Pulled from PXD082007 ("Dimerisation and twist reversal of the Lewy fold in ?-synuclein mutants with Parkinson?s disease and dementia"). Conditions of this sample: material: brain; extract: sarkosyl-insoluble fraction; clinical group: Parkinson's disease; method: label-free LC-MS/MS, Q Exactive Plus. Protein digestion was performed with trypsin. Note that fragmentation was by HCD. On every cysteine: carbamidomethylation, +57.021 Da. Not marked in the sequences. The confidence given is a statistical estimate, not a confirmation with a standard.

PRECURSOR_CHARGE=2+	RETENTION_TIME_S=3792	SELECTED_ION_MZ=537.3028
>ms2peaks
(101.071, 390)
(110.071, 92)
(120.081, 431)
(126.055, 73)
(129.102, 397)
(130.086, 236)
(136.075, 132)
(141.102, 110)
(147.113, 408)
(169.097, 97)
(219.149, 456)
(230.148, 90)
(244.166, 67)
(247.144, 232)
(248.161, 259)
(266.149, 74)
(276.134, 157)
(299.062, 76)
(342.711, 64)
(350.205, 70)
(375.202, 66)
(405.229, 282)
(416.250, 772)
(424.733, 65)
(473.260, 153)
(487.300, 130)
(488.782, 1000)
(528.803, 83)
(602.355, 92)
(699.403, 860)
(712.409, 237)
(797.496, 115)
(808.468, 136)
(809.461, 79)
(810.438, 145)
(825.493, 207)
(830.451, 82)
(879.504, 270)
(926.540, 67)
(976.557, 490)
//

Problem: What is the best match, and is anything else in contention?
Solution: VFQPSVPATK
Probability: 0.99
Runners-up: none

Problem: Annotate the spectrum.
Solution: y1 = 147.11; y2 = 248.16; y4 = 416.25; y6 = 602.36; y7 = 699.40; y7(2+) = 350.21; b2 = 247.14; b3 = 375.20; y1-H2O = 129.10; y1-NH3 = 130.09; y2-H2O = 230.15; y8-NH3 = 810.44; y8-H2O(2+) = 405.23; a2 = 219.15; int(PA-CO) = 141.10; int(PA) = 169.10; int(FQ) = 276.13; immonium Q = 101.07; immonium F = 120.08

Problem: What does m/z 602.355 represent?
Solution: At m/z 602.355 the ion is y6, which denotes the last 6 residues (SVPATK), charge 1+.

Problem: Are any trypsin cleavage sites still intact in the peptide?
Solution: No.

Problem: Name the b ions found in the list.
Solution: b2 and b3.

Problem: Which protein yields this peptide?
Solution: RalBP1-associated Eps domain-containing protein 2 (REPS2, Q8NFH8), residues 499 to 508.